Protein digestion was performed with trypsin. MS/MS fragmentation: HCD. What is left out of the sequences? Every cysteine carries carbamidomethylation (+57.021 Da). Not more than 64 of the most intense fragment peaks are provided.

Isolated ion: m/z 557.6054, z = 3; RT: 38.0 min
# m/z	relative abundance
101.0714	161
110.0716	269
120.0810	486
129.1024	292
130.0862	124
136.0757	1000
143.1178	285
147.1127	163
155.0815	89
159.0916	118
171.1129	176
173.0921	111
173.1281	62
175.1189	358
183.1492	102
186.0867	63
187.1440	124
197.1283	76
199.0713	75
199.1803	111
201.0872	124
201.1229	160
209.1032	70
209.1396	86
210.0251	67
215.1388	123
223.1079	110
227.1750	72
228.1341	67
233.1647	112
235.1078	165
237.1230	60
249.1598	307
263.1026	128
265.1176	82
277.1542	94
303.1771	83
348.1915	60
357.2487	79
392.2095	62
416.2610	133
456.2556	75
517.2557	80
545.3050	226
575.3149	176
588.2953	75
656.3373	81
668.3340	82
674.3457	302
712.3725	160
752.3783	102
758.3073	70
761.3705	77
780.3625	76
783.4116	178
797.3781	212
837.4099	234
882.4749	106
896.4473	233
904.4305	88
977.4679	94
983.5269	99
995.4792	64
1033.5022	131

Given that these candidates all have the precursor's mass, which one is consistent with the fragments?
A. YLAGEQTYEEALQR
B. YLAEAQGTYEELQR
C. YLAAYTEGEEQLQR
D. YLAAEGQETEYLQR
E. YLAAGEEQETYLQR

Candidate B, YLAEAQGTYEELQR. b and y ions matched to peaks: 5 for A, 9 for B, 5 for C, 5 for D and 5 for E.

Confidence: very high
Fragment assignments: 136.0757 imm Y, 175.1189 y_1, 249.1598 a_2, 674.3457 y_5, 837.4099 y_6, 545.3050 y_4, 101.0714 imm Q, 416.2610 y_3, 277.1542 b_2, 977.4679 y_8-H2O, 303.1771 y_2, 656.3373 y_5-H2O, 995.4792 y_8, 348.1915 b_3
Probable co-eluting peptide: GSQSYYTVAHAISER/3 at m/z 556.94, with 575.3149 y_5, 712.3725 y_6, 783.4116 y_7, 882.4749 y_8, 983.5269 y_9